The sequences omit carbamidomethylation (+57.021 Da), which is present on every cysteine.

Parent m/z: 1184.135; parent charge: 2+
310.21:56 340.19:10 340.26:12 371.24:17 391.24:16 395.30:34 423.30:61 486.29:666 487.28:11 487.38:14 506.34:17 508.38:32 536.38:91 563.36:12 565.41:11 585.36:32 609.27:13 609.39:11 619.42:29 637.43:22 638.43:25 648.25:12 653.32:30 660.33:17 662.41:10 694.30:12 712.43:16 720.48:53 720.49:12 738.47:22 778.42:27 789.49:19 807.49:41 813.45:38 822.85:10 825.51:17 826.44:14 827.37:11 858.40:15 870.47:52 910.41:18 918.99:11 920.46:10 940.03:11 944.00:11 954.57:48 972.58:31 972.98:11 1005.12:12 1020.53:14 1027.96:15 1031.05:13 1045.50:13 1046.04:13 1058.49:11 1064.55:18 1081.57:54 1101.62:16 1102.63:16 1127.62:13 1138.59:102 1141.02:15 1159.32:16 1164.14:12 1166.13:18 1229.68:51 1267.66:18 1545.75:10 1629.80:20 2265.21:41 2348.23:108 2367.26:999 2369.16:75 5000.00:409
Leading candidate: LPVILTTSFEQGPNGPMVPELK
Estimated confidence: leaning
Competing matches: LPVILTTSFEQGPNGPMVPEIK [doubtful]
The I/L forms fit the peaks equally well.
Precursor neutral mass: 2366.255 Da
Marked peaks, assuming the first: {"310.21": "b3", "340.19": "int PEL", "371.24": "y3-H2O", "395.30": "a4", "423.30": "b4", "486.29": "y4", "508.38": "a5", "536.38": "b5", "585.36": "y5", "619.42": "b6-H2O", "637.43": "b6", "720.48": "b7-H2O", "738.47": "b7", "807.49": "b8-H2O", "813.45": "y7", "825.51": "b8", "870.47": "y8", "954.57": "b9-H2O", "972.58": "b9", "972.98": "y18 2+", "1020.53": "y19-H2O 2+", "1064.55": "y10-NH3", "1081.57": "y10", "1101.62": "b10", "1102.63": "b10 isotope", "1138.59": "y11", "1229.68": "b11", "1629.80": "y15", "2367.26": "precursor"}

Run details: Species sampled: Adineta vaga. Recorded for this sample: material: whole animal soluble protein extract. The digesting enzyme was trypsin. Instrument | timsTOF Pro.